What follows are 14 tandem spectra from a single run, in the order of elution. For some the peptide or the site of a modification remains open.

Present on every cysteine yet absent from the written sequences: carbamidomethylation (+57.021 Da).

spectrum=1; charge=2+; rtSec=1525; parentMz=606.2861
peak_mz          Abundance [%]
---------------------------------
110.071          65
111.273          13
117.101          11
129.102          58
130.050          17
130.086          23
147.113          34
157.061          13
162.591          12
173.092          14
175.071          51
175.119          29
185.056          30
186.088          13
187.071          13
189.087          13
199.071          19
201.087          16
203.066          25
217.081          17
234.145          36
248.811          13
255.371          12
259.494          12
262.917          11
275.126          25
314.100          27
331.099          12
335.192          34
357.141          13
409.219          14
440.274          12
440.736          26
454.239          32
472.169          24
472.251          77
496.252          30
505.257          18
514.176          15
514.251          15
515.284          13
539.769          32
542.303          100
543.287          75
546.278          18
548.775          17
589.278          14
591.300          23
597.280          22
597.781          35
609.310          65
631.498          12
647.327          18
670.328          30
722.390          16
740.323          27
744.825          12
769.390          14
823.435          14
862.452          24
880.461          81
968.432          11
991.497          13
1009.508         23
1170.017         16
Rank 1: DSEGTIHHTSK
Certainty: very strong
Other contenders: none
Mods: none; Measured neutral mass: 1210.558 Da; Peptide ends: one end was not made by the enzyme
Peaks accounted for:
880.461: y8
472.251: y4
609.310: y5
110.071: imm. H
129.102: y1-H2O
175.071: a2
234.145: y2
147.113: y1
335.192: y3
454.239: y4-H2O
539.769: y10-H2O(2+)
185.056: b2-H2O
496.252: y9-H2O(2+)
740.323: b7
314.100: b3-H2O
440.736: y8(2+)
203.066: b2
275.126: internal HH
862.452: y8-H2O
472.169: b5-H2O
591.300: y5-H2O
130.086: y1-NH3
1009.508: y9
597.280: p-H2O(2+)
199.071: internal SE-H2O
505.257: y9(2+)
217.081: internal SE
548.775: y10(2+)
722.390: y6
823.435: y7
409.219: internal GTIH
189.087: internal TS
187.071: internal EG
991.497: y9-H2O

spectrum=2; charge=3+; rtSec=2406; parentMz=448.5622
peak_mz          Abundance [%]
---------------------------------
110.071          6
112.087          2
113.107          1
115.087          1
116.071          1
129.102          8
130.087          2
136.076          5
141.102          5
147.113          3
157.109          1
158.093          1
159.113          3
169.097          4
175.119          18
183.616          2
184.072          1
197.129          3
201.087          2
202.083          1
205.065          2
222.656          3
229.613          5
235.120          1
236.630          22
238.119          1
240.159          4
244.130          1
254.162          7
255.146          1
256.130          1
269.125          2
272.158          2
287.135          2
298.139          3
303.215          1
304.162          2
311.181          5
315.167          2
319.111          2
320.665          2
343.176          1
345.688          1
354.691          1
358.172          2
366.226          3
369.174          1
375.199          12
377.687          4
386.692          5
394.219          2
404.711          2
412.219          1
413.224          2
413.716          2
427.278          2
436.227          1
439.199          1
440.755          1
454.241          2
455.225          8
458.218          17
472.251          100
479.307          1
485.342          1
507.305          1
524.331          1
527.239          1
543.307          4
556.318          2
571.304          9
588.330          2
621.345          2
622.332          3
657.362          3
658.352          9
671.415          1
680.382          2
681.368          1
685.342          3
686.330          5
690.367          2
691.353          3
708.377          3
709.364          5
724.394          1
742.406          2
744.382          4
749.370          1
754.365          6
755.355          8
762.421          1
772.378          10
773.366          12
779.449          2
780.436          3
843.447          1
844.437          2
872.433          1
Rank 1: RPGM(+15.99)IN(+0.98)SVPAER
Certainty: weak
Other contenders: RPGM(+15.99)INSVPAER isolated at M+1 (very weak)
Deamidation and a 13C precursor both add about 1 Da.
Measured neutral mass: 1342.665 Da
Peaks accounted for, taking the likeliest candidate:
472.251: y4
236.630: y4(2+)
175.119: y1
458.218: b4
375.199: y3
773.366: b7
571.304: b5
658.352: y6
455.225: y4-NH3
755.355: b7-H2O
254.162: b2
229.613: b4(2+)
141.102: internal PA-CO
686.330: b6
311.181: b3
709.364: b7-CH4SO
169.097: internal PA
543.307: a5
197.129: internal VP
298.139: internal PAE
622.332: b6-CH4SO
394.219: b4-CH4SO
112.087: imm. R-NH3
844.437: a8
304.162: y2
287.135: y2-NH3
358.172: y3-NH3
205.065: internal GM(+15.99)
454.241: y4-H2O
201.087: internal AE
157.109: y1-H2O
507.305: b5-CH4SO
158.093: y1-NH3
872.433: b8

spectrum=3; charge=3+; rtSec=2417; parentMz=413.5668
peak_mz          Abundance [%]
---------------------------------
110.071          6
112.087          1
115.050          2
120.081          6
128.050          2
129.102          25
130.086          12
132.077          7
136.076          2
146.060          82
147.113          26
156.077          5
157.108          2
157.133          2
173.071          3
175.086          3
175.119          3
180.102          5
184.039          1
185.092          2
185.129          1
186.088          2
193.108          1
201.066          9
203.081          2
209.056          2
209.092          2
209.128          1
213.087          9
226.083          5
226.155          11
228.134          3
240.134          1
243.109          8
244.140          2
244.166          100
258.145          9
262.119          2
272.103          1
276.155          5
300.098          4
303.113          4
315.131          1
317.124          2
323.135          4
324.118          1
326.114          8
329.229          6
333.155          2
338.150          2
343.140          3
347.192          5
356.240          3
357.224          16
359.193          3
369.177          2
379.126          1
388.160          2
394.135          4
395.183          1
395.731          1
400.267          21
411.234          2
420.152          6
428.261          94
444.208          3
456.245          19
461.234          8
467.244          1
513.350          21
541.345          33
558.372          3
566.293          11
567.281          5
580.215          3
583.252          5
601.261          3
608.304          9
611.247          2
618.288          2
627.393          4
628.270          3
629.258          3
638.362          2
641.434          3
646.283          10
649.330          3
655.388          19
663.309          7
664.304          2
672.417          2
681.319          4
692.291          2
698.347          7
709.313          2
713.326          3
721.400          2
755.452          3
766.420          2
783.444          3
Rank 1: RSIAINQPDPK
Certainty: very strong
Other contenders: none
Mods: none; Measured neutral mass: 1237.679 Da; Peptide ends: one end was not made by the enzyme
Peaks accounted for:
244.166: y2
428.261: b4
541.345: b5
147.113: y1
129.102: y1-H2O
400.267: a4
513.350: a5
456.245: y4
655.388: b6
357.224: b3
130.086: y1-NH3
226.155: y2-H2O
566.293: y5-H2O
213.087: internal PD
243.109: internal NQ
698.347: y6
329.229: a3
567.281: y5-NH3
180.102: y3(2+)
681.319: y6-NH3
627.393: a6
755.452: a7
783.444: b7
228.134: internal IN
359.193: y3
766.420: b7-NH3
244.140: b2
185.092: internal PD-CO
157.133: internal IA-CO
411.234: b4-NH3
638.362: b6-NH3
112.087: imm. R-NH3
185.129: internal IA

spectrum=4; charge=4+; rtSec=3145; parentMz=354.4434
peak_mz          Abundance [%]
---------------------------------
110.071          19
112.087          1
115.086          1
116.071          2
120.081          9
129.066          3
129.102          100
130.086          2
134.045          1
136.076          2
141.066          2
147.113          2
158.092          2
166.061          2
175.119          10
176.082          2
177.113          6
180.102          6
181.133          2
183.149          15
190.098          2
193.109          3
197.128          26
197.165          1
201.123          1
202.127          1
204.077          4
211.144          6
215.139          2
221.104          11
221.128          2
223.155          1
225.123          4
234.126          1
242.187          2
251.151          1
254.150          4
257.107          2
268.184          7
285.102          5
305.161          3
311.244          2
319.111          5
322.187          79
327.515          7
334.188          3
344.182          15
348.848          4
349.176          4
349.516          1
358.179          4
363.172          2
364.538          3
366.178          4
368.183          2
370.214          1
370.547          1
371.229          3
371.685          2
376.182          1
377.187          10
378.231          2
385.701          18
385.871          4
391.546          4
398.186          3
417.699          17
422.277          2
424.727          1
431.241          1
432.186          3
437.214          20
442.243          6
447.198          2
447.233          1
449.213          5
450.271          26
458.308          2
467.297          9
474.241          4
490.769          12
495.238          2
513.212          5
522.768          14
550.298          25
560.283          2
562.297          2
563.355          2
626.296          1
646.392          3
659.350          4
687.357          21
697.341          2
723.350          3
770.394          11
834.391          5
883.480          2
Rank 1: ELKPIM(+15.99)HLDFR
Certainty: very strong
Other contenders: none
Mods: oxidation on M6; Measured neutral mass: 1413.744 Da; Peptide ends: one end was not made by the enzyme
Peaks accounted for:
322.187: y2
450.271: b4-H2O
550.298: y4
687.357: y5
437.214: y3
110.071: imm. H
385.701: y6-CH4SO(2+)
417.699: y6(2+)
183.149: internal PI-CO
344.182: y5(2+)
522.768: y8(2+)
490.769: y8-CH4SO(2+)
770.394: y6-CH4SO
175.119: y1
120.081: imm. F
442.243: y7-CH4SO(2+)
211.144: internal PI
177.113: b3-H2O(2+)
285.102: internal M(+15.99)H
834.391: y6
513.212: internal M(+15.99)HLD
474.241: y7(2+)
358.179: internal PIM(+15.99)
225.123: b2-H2O
348.848: y8(3+)
391.546: y9(3+)
366.178: internal HLD
305.161: y2-NH3
723.350: internal PIM(+15.99)HLD
371.229: b3
398.186: internal IM(+15.99)H
257.107: internal M(+15.99)H-CO
883.480: y7-CH4SO
158.092: y1-NH3
242.187: internal LK
495.238: internal PIM(+15.99)H
563.355: b5-H2O
215.139: a2
112.087: imm. R-NH3
251.151: internal HL
223.155: internal HL-CO

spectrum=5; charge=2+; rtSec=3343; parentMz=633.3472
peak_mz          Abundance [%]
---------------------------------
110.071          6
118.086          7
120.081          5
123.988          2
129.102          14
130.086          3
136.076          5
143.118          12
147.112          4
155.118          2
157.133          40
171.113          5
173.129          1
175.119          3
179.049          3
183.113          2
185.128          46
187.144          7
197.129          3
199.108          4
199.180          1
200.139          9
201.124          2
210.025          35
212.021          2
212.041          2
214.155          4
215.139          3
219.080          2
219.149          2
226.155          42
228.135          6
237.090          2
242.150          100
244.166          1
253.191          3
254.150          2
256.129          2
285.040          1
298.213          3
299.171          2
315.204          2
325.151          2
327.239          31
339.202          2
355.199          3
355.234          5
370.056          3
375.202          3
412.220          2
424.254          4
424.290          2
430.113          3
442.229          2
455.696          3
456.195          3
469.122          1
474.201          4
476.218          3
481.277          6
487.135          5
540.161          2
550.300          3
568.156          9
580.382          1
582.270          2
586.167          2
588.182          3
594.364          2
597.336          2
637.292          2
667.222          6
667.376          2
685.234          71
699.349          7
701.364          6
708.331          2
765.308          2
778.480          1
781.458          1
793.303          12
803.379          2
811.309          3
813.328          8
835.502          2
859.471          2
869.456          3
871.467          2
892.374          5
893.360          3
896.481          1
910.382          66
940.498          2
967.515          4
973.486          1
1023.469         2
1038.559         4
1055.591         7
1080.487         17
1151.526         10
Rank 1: NLAADALHEAIK
Certainty: very weak
Other contenders: none
Measured neutral mass: 1264.680 Da
Peaks accounted for:
129.102: y1-H2O
200.139: a2
228.135: b2
110.071: imm. H
1038.559: y10
147.112: y1
967.515: y9
130.086: y1-NH3
299.171: b3
597.336: y5
896.481: y8
781.458: y7

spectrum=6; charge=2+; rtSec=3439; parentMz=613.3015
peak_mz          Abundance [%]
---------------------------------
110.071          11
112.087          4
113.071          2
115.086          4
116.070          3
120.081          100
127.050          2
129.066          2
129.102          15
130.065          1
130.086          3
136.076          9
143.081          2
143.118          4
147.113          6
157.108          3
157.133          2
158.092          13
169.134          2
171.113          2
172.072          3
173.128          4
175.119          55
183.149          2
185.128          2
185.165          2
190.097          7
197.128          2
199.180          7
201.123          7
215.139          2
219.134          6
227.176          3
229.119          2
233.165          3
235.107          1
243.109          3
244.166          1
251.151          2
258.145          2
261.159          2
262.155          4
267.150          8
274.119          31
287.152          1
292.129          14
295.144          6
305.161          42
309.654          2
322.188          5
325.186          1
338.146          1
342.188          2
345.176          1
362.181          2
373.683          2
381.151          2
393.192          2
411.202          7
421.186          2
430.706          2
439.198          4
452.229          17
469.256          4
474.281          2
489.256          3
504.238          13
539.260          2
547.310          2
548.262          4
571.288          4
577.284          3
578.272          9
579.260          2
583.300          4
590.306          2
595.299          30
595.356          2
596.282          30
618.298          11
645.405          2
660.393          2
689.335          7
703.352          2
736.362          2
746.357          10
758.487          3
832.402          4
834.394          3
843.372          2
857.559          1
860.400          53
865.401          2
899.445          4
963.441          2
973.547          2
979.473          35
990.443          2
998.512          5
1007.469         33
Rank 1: RGQFEAGNFLS
Certainty: very strong
Other contenders: none
Mods: none; Measured neutral mass: 1224.588 Da; Peptide ends: one end was not made by the enzyme
Peaks accounted for:
120.081: imm. F
860.400: b8
979.473: a9
1007.469: b9
504.238: b9(2+)
618.298: b5
746.357: b7
689.335: b6
201.123: y2-H2O
219.134: y2
832.402: a8
112.087: imm. R-NH3
243.109: internal AGN
489.256: b4
843.372: b8-NH3
590.306: a5
342.188: b3
373.683: b7(2+)
309.654: b5(2+)
990.443: b9-NH3
430.706: b8(2+)
345.176: b6(2+)

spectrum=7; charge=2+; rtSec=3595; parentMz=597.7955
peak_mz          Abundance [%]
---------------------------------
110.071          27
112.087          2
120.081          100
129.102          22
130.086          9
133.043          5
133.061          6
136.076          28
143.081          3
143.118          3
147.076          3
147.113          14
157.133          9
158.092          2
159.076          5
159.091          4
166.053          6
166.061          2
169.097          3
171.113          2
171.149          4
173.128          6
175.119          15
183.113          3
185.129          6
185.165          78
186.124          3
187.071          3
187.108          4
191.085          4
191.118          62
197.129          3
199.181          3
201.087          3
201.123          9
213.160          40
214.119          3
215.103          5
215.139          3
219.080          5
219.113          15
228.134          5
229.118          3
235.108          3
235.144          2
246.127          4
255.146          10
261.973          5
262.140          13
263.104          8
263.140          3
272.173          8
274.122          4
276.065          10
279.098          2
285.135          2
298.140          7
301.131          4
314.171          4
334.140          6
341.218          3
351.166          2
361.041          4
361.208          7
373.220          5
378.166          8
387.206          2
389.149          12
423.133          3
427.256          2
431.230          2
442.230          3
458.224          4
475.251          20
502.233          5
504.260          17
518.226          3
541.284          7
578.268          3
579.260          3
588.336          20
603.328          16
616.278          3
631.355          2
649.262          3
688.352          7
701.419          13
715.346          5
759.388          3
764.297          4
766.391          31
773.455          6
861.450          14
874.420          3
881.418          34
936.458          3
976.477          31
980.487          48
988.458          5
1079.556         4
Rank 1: AFDCLLNVDK
Certainty: very strong
Other contenders: none
Mods: only the fixed ones; Measured neutral mass: 1193.576 Da; Peptide ends: one end was not made by the enzyme
Peaks accounted for:
120.081: imm. F
191.118: a2
976.477: y8
129.102: y1-H2O
588.336: y5
475.251: y4
219.113: b2
861.450: y7
147.113: y1
262.140: y2
701.419: y6
389.149: internal DCL
130.086: y1-NH3
361.208: y3
334.140: b3
133.043: imm. C(cam)
502.233: internal DCLL
458.224: y4-NH3
341.218: internal LLN
423.133: internal FDC
442.230: internal LNVD
431.230: y7(2+)
387.206: internal CLL

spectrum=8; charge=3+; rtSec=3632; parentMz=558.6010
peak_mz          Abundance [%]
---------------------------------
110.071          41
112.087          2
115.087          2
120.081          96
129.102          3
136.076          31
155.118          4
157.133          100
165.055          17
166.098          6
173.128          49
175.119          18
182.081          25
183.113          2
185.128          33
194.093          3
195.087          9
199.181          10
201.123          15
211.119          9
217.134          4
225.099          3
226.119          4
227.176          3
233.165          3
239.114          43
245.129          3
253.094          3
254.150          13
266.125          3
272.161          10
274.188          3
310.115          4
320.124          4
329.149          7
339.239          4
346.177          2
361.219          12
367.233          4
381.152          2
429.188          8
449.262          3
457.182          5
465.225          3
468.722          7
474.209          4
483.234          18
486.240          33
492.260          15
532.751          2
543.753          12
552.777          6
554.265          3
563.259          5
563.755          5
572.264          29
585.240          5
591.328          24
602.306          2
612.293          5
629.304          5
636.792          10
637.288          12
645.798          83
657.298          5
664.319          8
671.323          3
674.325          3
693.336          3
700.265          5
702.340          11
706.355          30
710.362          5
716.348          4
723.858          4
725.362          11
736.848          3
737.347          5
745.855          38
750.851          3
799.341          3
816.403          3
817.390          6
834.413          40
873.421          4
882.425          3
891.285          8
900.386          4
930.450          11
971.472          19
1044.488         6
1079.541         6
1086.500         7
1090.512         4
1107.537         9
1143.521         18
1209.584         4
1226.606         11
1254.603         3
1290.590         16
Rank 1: HTPFFNGYRPQFY
Certainty: very strong
Other contenders: none
Mods: none; Measured neutral mass: 1672.781 Da; Peptide ends: one end was not made by the enzyme
Peaks accounted for:
120.081: imm. F
239.114: b2
110.071: imm. H
136.076: imm. Y
182.081: y1
483.234: b4
930.450: y7
211.119: a2
664.319: b11-H2O(2+)
329.149: y2
1044.488: y8
612.293: b5-H2O
710.362: y5
563.259: internal PFFNG
873.421: y6
474.209: b8-NH3(2+)
554.265: y4
465.225: b4-H2O
693.336: y5-NH3
112.087: imm. R-NH3
346.177: internal TPF

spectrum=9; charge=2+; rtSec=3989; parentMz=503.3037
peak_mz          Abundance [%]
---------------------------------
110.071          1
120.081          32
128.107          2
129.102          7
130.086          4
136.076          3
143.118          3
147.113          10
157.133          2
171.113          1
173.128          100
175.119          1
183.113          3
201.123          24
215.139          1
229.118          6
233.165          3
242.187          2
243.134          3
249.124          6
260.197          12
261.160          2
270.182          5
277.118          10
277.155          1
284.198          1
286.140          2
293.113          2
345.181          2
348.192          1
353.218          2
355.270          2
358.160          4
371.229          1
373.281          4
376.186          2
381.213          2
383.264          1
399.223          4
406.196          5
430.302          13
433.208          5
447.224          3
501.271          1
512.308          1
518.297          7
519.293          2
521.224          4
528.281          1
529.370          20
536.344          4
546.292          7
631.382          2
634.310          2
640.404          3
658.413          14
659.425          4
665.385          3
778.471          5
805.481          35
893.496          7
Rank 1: SLFEVGLIK
Certainty: very strong
Other contenders: none
Mods: none; Measured neutral mass: 1004.593 Da; Peptide ends: one end was not made by the enzyme
Peaks accounted for:
173.128: a2
805.481: y7
120.081: imm. F
201.123: b2
529.370: y5
658.413: y6
430.302: y4
260.197: y2
147.113: y1
277.118: internal FE
129.102: y1-H2O
249.124: internal FE-CO
229.118: internal EV
433.208: internal FEVG
270.182: internal VGL
399.223: internal EVGL
373.281: y3
130.086: y1-NH3
183.113: b2-H2O
640.404: y6-H2O
143.118: internal GL-CO
233.165: internal LF-CO
286.140: internal EVG
242.187: y2-H2O
376.186: internal FEV
355.270: y3-H2O
261.160: internal LF
284.198: internal GLI
383.264: internal VGLI
348.192: b3
171.113: internal GL

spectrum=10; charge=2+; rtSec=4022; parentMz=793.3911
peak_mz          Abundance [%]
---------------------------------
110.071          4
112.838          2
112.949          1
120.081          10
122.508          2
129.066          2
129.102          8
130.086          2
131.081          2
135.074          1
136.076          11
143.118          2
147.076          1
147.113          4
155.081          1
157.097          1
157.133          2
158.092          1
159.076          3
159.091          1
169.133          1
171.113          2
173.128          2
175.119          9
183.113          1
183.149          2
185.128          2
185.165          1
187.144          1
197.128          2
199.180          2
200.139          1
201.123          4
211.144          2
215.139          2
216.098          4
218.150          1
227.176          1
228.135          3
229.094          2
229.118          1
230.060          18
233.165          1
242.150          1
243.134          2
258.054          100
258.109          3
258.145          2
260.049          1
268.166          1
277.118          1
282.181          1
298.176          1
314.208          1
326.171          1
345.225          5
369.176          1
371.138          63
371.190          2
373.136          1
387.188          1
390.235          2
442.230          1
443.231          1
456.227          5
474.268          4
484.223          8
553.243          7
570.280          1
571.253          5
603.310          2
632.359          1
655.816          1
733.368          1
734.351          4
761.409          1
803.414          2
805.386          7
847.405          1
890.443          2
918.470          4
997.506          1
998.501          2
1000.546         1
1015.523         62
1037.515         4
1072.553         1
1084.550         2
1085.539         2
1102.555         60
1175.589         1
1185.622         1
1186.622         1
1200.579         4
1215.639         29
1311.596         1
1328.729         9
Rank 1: SAVQYFEELETAAK
Certainty: strong
Other contenders: none
Mods: none; Measured neutral mass: 1584.768 Da; Peptide ends: one end was not made by the enzyme
Peaks accounted for:
136.076: imm. Y
120.081: imm. F
129.102: y1-H2O
1037.515: y9
201.123: y2-NH3
1200.579: y10
147.113: y1
159.076: b2
130.086: y1-NH3
258.145: b3
890.443: y8
390.235: y4
131.081: a2
369.176: b4-NH3
655.816: y11-H2O(2+)
632.359: y6
218.150: y2
761.409: y7
200.139: y2-H2O

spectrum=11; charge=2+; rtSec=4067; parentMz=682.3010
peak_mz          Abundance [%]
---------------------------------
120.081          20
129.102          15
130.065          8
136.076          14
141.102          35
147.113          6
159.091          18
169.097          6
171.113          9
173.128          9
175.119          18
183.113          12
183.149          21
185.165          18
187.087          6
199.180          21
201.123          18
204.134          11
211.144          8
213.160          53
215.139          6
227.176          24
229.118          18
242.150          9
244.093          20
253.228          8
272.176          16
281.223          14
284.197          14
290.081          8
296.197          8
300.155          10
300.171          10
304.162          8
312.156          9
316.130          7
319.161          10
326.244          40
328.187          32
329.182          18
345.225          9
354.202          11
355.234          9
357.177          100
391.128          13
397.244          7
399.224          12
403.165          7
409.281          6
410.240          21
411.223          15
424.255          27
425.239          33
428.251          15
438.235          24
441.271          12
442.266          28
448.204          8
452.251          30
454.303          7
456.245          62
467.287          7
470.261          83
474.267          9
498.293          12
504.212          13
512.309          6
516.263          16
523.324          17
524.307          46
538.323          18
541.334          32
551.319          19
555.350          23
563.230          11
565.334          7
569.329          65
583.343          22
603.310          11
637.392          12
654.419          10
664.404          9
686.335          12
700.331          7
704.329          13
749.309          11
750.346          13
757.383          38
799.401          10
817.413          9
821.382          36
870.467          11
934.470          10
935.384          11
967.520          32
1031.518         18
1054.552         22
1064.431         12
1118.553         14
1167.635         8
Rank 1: IWEWWDEN(+0.98)GK
Certainty: strong
Other contenders: none
Mods: deamidation on N8; Measured neutral mass: 1362.587 Da
Peaks accounted for:
159.091: imm. W
272.176: a2
129.102: y1-H2O
1064.431: y8
204.134: y2
935.384: y7
749.309: y6
563.230: y5
300.171: b2
319.161: y3
448.204: y4
147.113: y1

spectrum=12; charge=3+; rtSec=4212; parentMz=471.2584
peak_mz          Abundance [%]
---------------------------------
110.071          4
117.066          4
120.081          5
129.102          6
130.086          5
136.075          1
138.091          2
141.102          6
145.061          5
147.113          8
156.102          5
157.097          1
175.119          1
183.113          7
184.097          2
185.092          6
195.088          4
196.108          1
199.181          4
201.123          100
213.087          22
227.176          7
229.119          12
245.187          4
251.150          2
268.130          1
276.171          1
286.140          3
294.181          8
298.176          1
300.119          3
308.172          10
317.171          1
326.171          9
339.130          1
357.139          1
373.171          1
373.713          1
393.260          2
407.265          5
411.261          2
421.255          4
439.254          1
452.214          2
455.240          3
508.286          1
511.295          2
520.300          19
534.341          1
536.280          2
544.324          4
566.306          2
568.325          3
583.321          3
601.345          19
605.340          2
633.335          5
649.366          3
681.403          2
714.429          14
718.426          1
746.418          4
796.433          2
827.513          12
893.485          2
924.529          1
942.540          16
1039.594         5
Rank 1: DLGSPDLLGHLFK
Certainty: very strong
Other contenders: none
Mods: none; Measured neutral mass: 1410.753 Da; Peptide ends: one end was not made by the enzyme
Peaks accounted for:
201.123: a2
213.087: internal PD
601.345: y5
520.300: y9(2+)
942.540: y8
714.429: y6
827.513: y7
229.119: b2
308.172: internal LGH
326.171: internal PDL
294.181: y2
147.113: y1
227.176: internal LL
185.092: internal SP
129.102: y1-H2O
1039.594: y9
130.086: y1-NH3
407.265: y3
633.335: b12(2+)
120.081: imm. F
145.061: internal GS
421.255: internal LLGH
117.066: internal GS-CO
110.071: imm. H
544.324: y4
199.181: internal LL-CO
195.088: internal GH
286.140: b3
583.321: y11-H2O(2+)
455.240: internal GHLF
300.119: internal SPD
511.295: y9-H2O(2+)
452.214: b5-H2O
251.150: internal HL
268.130: b3-H2O
439.254: internal PDLL
157.097: internal SP-CO
357.139: internal GSPD
924.529: y8-H2O
373.171: b4
276.171: y2-H2O

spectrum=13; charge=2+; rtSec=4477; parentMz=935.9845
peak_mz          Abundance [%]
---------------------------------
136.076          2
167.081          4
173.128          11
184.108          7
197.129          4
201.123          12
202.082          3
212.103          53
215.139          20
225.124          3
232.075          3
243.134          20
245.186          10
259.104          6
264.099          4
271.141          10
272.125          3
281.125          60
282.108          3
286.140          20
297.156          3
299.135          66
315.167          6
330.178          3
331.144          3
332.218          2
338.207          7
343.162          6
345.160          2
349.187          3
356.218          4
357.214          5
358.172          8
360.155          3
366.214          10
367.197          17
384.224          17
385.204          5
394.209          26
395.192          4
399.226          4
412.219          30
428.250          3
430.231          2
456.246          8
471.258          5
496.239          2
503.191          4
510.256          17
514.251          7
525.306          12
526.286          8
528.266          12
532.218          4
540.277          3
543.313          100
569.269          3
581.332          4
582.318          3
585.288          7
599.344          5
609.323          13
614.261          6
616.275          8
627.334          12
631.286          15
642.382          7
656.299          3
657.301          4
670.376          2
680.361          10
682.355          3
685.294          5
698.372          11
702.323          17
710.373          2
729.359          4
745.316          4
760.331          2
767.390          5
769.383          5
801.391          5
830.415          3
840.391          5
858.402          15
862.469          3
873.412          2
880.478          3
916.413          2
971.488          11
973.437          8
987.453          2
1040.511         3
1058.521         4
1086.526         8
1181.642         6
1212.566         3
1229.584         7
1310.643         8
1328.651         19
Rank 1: EILGDVACISGNVPNSLL
Certainty: very strong
Other contenders: none
Mods: only the fixed ones; Measured neutral mass: 1869.954 Da; Peptide ends: one end was not made by the enzyme
Peaks accounted for:
543.313: y5
299.135: internal PNS
281.125: internal PNS-H2O
412.219: internal PNSL
286.140: internal LGD
215.139: a2
243.134: b2
1328.651: b13
510.256: b5-H2O
858.402: b8
609.323: b6-H2O
528.266: b5
525.306: y5-H2O
627.334: b6
698.372: b7
971.488: b9
271.141: internal GNV
680.361: b7-H2O
245.186: y2
1310.643: b13-H2O
526.286: y5-NH3
358.172: internal SGNV
338.207: b3-H2O
1229.584: b12
642.382: y6
343.162: internal GDVA
315.167: internal NSL
259.104: internal SGN
599.344: a6
840.391: b8-H2O
1058.521: b10
356.218: b3
399.226: internal ILGD
428.250: y4-H2O
297.156: internal NSL-H2O
225.124: b2-H2O
1040.511: b10-H2O
1212.566: b12-NH3
331.144: internal VAC
272.125: internal GDV
332.218: y3
670.376: a7
345.160: internal ACI

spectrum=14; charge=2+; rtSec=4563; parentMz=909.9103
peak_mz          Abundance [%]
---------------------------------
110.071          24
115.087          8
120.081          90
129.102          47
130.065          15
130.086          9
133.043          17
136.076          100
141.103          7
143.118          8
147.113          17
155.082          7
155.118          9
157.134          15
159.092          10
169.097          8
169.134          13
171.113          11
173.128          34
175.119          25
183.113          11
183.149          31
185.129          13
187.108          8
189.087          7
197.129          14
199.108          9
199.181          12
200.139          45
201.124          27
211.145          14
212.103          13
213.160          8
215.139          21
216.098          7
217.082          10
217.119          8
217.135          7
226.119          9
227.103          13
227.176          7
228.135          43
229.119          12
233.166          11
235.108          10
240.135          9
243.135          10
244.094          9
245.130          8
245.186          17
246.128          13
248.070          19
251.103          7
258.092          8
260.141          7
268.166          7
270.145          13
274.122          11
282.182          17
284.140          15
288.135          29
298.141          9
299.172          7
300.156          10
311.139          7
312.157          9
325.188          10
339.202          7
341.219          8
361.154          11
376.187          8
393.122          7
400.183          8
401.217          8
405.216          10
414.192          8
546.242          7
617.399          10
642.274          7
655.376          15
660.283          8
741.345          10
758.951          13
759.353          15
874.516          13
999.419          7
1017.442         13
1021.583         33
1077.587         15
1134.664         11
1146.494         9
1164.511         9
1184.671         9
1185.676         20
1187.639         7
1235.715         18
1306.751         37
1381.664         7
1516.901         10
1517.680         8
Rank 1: SLTDENVEEFYSCLL
Certainty: strong
Other contenders: none
Mods: only the fixed ones; Measured neutral mass: 1817.806 Da; Peptide ends: one end was not made by the enzyme
Peaks accounted for:
136.076: imm. Y
120.081: imm. F
173.128: a2
201.124: b2
133.043: imm. C(cam)
245.186: y2
759.353: b7
1017.442: b9
183.113: b2-H2O
361.154: internal SCL
405.216: y3
741.345: b7-H2O
1164.511: b10
1146.494: b10-H2O
660.283: b6
642.274: b6-H2O
546.242: b5
999.419: b9-H2O
227.176: y2-H2O

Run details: Proteolysis was carried out with trypsin. Instrument: Orbitrap Exploris 480, HCD.